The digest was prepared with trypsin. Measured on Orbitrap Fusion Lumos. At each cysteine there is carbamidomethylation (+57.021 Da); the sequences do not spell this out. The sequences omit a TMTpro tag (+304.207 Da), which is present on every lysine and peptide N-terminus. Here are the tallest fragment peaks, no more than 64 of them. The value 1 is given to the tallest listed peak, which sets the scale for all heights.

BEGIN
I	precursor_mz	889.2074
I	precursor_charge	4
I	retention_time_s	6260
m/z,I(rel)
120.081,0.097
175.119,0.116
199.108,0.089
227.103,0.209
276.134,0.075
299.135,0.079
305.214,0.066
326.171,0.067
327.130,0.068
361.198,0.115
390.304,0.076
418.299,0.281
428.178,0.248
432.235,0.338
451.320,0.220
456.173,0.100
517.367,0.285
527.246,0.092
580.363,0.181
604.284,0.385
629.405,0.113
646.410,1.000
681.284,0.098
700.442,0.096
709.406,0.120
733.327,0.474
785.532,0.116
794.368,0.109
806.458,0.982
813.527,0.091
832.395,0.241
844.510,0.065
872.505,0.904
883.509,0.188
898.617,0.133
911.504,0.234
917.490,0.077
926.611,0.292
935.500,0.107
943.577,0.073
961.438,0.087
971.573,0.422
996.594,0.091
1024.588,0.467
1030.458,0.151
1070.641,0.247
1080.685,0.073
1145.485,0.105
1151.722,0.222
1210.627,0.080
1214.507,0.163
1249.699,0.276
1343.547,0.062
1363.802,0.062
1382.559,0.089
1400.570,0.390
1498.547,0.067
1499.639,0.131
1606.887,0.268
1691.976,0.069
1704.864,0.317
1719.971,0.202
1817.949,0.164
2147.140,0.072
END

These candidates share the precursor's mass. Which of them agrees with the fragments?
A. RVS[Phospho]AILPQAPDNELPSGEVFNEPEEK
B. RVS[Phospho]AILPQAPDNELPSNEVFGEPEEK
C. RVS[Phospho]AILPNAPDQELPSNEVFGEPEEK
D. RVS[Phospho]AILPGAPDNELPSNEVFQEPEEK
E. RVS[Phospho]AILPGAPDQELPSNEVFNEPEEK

D.

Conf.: 99%
Fragment matches: 451.320 = y1, 580.363 = y2, 709.406 = y3, 806.458 = y4, 935.500 = y5, 1210.627 = y7, 911.504 = b5, 1024.588 = b6, 1249.699 = b9, 1704.864 = b13, 1817.949 = b14, 917.490 = y5-H2O, 629.405 = b3-H3PO4, 700.442 = b4-H3PO4, 813.527 = b5-H3PO4, 926.611 = b6-H3PO4, 1080.685 = b8-H3PO4, 1151.722 = b9-H3PO4, 1363.802 = b11-H3PO4, 1606.887 = b13-H3PO4, 1719.971 = b14-H3PO4, 2147.140 = b18-H3PO4, 883.509 = a5, 996.594 = a6, 299.135 = internal-PSN, 327.130 = internal-PDN, 428.178 = internal-PSNE, 456.173 = internal-PDNE, 527.246 = internal-PSNEV, 120.081 = immonium F, 305.214 = tag ion